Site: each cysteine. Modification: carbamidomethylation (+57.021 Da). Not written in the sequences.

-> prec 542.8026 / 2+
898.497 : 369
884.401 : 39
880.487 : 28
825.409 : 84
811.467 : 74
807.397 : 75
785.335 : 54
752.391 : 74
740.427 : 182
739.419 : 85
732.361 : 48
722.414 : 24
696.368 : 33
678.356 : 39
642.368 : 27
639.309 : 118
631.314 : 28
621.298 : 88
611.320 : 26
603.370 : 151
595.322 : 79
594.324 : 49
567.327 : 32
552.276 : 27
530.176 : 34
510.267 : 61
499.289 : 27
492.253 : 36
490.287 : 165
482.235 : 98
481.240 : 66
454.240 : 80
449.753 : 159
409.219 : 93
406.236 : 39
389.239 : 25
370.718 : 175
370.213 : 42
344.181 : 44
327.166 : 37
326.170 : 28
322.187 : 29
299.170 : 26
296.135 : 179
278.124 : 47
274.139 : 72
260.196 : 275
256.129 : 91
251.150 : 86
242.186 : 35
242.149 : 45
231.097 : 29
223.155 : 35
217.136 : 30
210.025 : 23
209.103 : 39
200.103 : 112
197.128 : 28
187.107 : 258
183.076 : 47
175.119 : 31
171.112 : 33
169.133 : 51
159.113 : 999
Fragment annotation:
- 260.196: y2 +LK
- 389.239: y3 +E
- 490.287: y4 +T
- 603.370: y5 +L
- 740.427: y6 +H
- 370.718: y6^2
- 811.467: y7 +A
- 406.236: y7^2
- 898.497: y8 +S
- 449.753: y8^2
- 499.289: y9^2 +V
- 187.107: b2 +SV
- 274.139: b3 +S
- 482.235: b5 +AH
- 595.322: b6 +L
- 696.368: b7 +T
- 825.409: b8 +E
- 242.186: y2-H2O
- 722.414: y6-H2O
- 880.487: y8-H2O
- 256.129: b3-H2O
- 327.166: b4-H2O
- 678.356: b7-H2O
- 807.397: b8-H2O
- 159.113: a2
- 454.240: a5
- 567.327: a6
- 209.103: AH internal
- 223.155: HL-CO internal
- 231.097: TE internal
- 251.150: HL internal
- 278.124: SAH-H2O internal
- 296.135: SAH internal
- 322.187: AHL internal
- 326.170: LTE-H2O internal
- 344.181: LTE internal
- 409.219: SAHL internal
- 481.240: HLTE internal
Proposed sequence: SVSAHLTELK
Conf.: very strong, 99%
Modified residues: none | Elemental formula: C47H81N13O16 | Calculated monoisotopic mass: 1083.5924 Da | Error: -1.6 ppm | Share of listed intensity explained: 78% | Backbone bonds with an ion: 8 of 9 | Protein: DUF465 domain-containing protein (SPO0322, Q5LXB2) | Order not fixed by the main ion series: L9-K10

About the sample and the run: Species in the dataset: Alteromonas macleodii and Ruegeria pomeroyi DSS-3. Proteolytic enzyme: trypsin. Acquisition was done on Orbitrap Fusion.